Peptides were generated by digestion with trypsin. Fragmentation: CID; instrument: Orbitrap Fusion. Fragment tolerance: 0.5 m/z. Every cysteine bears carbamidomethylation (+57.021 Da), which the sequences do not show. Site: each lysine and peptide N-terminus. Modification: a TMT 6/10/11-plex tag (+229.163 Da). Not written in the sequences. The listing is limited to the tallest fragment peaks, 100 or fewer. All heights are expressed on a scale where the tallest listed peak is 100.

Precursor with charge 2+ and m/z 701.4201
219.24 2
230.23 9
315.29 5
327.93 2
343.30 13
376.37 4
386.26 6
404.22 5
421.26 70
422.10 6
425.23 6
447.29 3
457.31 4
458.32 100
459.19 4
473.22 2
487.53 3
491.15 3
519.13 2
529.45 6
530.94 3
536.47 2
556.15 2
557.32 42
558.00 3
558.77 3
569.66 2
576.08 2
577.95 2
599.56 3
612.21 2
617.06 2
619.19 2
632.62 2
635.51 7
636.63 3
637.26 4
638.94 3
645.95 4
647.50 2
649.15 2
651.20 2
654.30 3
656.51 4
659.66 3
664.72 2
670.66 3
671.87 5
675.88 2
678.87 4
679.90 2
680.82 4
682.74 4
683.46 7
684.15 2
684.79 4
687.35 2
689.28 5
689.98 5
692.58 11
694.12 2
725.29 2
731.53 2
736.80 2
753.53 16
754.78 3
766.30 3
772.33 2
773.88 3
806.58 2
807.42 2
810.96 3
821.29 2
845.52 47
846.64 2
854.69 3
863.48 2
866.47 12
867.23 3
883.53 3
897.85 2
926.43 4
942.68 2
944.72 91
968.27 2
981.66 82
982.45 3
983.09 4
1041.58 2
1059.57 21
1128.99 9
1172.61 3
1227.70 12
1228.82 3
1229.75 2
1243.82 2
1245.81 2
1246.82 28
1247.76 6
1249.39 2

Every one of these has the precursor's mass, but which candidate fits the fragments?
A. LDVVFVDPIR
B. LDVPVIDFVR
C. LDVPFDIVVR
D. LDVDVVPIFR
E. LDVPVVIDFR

Result: B, LDVPVIDFVR.

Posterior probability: 99%
Ions assigned: a1 at 315.29, b1 at 343.30, y3-NH3 at 404.22, y3 at 421.26, y3+i at 422.10, b2 at 458.32, b2+i at 459.19, a3 at 529.45, b3 at 557.32, p-H2O^2 at 692.58, y6-NH3 at 731.53, b5 at 753.53, y7 at 845.52, y7+i at 846.64, b6 at 866.47, y8 at 944.72, b7 at 981.66, y9-H2O at 1041.58, y9 at 1059.57, b9 at 1227.70, b9+i at 1228.82